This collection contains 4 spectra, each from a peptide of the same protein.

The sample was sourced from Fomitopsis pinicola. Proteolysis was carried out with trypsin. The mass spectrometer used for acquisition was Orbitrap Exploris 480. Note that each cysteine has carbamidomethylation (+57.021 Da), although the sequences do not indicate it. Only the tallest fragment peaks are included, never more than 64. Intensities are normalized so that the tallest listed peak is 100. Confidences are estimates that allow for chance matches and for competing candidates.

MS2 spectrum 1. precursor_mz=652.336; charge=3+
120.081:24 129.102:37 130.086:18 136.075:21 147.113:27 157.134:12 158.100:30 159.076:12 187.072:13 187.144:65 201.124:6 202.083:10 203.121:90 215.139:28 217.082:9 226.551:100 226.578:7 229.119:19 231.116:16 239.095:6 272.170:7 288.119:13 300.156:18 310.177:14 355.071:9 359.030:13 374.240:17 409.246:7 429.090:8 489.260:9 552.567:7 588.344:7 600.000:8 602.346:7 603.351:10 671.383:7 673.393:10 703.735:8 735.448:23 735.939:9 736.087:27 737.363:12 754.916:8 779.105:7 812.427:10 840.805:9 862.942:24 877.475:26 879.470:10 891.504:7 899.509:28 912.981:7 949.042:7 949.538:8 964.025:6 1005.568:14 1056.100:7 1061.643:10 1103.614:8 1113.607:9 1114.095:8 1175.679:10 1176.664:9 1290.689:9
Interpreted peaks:
m/z 147.113: y1
m/z 374.240: y4
m/z 489.260: y5
m/z 602.346: y6
m/z 673.393: y7
m/z 877.475: y9
m/z 1005.568: y10
m/z 1175.679: y12
m/z 588.344: y12²⁺
m/z 1290.689: y13
m/z 754.916: y15²⁺
m/z 812.427: y16²⁺
m/z 862.942: y17²⁺
m/z 231.116: b2
m/z 129.102: y1-H2O
m/z 130.086: y1-NH3
m/z 203.121: a2
m/z 288.119: int. TDA
m/z 300.156: int. AID
m/z 120.081: imm. F
Proposed peptides:
1) MVTDAFDGLKGFAIDGGLK [almost certain, 99%]

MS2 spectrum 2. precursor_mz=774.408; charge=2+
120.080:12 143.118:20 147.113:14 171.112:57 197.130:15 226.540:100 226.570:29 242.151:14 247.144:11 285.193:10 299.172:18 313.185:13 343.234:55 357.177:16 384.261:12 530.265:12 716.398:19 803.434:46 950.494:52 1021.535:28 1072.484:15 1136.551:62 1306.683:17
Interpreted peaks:
m/z 147.113: y1
m/z 343.234: y3
m/z 716.398: y7
m/z 803.434: y8
m/z 950.494: y9
m/z 1021.535: y10
m/z 1136.551: y11
m/z 1306.683: y13
m/z 171.112: b2
m/z 242.151: b3
m/z 299.172: b4
m/z 143.118: a2
m/z 197.130: int. PV
m/z 313.185: int. AAGL
m/z 357.177: int. AGLD
m/z 120.080: imm. F
Proposed peptides:
1) VAAGLDAFSSSAQPVK [almost certain, 99%]

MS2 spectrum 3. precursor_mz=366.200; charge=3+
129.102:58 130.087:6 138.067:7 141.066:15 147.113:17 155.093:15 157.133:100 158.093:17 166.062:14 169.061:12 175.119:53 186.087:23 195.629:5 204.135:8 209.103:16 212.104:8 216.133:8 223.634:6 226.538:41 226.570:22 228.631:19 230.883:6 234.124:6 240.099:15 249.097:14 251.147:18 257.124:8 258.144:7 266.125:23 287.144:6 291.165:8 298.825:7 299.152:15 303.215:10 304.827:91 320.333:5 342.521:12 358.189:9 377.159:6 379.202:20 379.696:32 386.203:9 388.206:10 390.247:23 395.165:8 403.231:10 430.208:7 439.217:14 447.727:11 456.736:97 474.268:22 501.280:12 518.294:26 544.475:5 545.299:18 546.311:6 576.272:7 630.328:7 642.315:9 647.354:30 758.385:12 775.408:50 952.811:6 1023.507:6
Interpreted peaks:
m/z 175.119: y1
m/z 303.215: y2
m/z 390.247: y3
m/z 195.629: y3²⁺
m/z 647.354: y5
m/z 775.408: y6
m/z 388.206: y6²⁺
m/z 456.736: y7²⁺
m/z 304.827: y7³⁺
m/z 342.521: y8³⁺
m/z 158.093: y1-NH3
m/z 501.280: y4-NH3
m/z 251.147: y4-NH3²⁺
m/z 630.328: y5-NH3
m/z 758.385: y6-NH3
m/z 379.202: y6-H2O²⁺
m/z 379.696: y6-NH3²⁺
m/z 447.727: y7-H2O²⁺
m/z 157.133: a2
m/z 266.125: int. HQ
Proposed peptides:
1) AIHQEQSKR [almost certain, 99%]

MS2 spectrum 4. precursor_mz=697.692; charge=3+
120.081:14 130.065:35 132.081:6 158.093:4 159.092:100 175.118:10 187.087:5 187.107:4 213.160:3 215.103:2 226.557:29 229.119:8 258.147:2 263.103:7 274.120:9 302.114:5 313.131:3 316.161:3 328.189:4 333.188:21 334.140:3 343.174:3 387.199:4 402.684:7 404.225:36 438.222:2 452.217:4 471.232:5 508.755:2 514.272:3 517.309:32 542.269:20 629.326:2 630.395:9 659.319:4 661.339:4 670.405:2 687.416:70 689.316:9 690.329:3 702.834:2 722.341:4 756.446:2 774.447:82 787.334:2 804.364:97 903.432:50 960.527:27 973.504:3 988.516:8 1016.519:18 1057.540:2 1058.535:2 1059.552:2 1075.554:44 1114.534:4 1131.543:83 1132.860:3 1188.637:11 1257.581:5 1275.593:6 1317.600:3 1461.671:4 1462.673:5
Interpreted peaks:
m/z 175.118: y1
m/z 333.188: y3
m/z 404.225: y4
m/z 517.309: y5
m/z 630.395: y6
m/z 687.416: y7
m/z 774.447: y8
m/z 960.527: y9
m/z 1075.554: y10
m/z 1188.637: y11
m/z 343.174: b3
m/z 471.232: b4
m/z 542.269: b5
m/z 804.364: b7
m/z 402.684: b7²⁺
m/z 903.432: b8
m/z 452.217: b8²⁺
m/z 1016.519: b9
m/z 508.755: b9²⁺
m/z 1131.543: b10
m/z 659.319: b11²⁺
m/z 702.834: b12²⁺
m/z 1461.671: b13
m/z 158.093: y1-NH3
m/z 316.161: y3-NH3
m/z 387.199: y4-NH3
m/z 756.446: y8-H2O
m/z 1057.540: y10-H2O
m/z 1058.535: y10-NH3
m/z 787.334: b7-NH3
m/z 722.341: b13-H2O²⁺
m/z 514.272: a5
m/z 988.516: a9
m/z 187.107: int. DV-CO
m/z 213.160: int. VL
m/z 215.103: int. DV
m/z 229.119: int. LD
m/z 258.147: int. SGL
m/z 263.103: int. FD
m/z 274.120: int. WS
m/z 302.114: int. DW
m/z 328.189: int. DVL
m/z 334.140: int. AFD
m/z 120.081: imm. F
m/z 159.092: imm. W
m/z 1462.673: b13 M+1
Proposed peptides:
1) RGEQAFDVLDWSGLIAGTR [almost certain, 99%]

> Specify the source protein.
NAD-binding protein (FOMPIDRAFT_160588, S8FYR4, Fomitopsis schrenkii).

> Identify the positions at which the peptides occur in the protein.
MVTDAFDGLKGFAIDGGLK (260-278), AIHQEQSKR (309-317), RGEQAFDVLDWSGLIAGTR (317-335), VAAGLDAFSSSAQPVK (336-351).

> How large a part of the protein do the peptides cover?
They cover 17% of the protein, 62 of its 355 residues.